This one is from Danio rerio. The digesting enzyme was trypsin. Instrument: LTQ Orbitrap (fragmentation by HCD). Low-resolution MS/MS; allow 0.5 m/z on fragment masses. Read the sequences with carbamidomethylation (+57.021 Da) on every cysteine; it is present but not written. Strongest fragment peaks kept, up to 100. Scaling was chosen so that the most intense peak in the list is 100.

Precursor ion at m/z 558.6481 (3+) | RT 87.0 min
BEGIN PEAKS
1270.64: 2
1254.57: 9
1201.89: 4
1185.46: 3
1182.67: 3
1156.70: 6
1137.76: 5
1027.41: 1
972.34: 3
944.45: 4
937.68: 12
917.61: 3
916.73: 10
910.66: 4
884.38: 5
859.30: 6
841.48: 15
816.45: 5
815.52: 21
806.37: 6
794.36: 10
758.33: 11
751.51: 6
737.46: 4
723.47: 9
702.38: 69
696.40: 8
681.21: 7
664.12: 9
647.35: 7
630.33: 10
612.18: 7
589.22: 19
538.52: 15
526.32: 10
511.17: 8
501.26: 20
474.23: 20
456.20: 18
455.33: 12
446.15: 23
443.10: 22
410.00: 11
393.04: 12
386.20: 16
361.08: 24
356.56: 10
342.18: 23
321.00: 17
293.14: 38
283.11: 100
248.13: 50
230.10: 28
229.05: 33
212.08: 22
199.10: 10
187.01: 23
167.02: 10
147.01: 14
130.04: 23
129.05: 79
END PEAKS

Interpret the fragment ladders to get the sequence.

Since the precursor at m/z 558.6481 has charge 3+, its neutral mass is 1672.922 Da.

Stepping through the y ions from the C-terminus, beginning from water plus a proton (19.018):
y1 147.01: +127.99 = K/Q
y2 248.13: +101.12 = T
y3 361.08: +112.95 = L/I
y4 474.23: +113.15 = L/I
y5 589.22: +114.99 = D
y6 702.38: +113.16 = L/I
y7 815.52: +113.14 = L/I
Step from the last y ion to MH+: 858.41 = a gap, not read here

b ladder (N-terminus first), start = proton (1.007):
b(n) 386.20: +385.19 = a gap, not read here
b(n) 501.26: +115.06 = D
b(n) 630.33: +129.07 = E
b(n) 758.33: +128.00 = K/Q
b(n) 859.30: +100.97 = T
b(n) 972.34: +113.04 = L/I

Combined: <gap 385.19>DE(K/Q)TLLDLLT(K/Q). These steps give only the mass of each gap. L is written for L/I.

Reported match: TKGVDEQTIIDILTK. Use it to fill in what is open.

TKGV weighs 385.233, for the gap of 385.19.
Its calculated mass is 1672.925 Da, and the precursor gives 1672.922.

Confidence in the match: very strong, 99%
Peak labels:
| m/z | ion |
|---|---|
| 129.05 | y1-H2O+ |
| 147.01 | y1+ |
| 212.08 | b2-H2O+ |
| 248.13 | y2+ |
| 361.08 | y3+ |
| 386.20 | b4+ |
| 456.20 | y4-H2O+ |
| 474.23 | y4+ |
| 501.26 | b5+ |
| 589.22 | y5+ |
| 612.18 | b6-H2O+ |
| 630.33 | b6+ |
| 702.38 | y6+ |
| 758.33 | b7+ |
| 815.52 | y7+ |
| 816.45 | y7+ M+1 |
| 859.30 | b8+ |
| 972.34 | b9+ |
| 1156.70 | y10-NH3+ |
| 1270.64 | y11-H2O+ |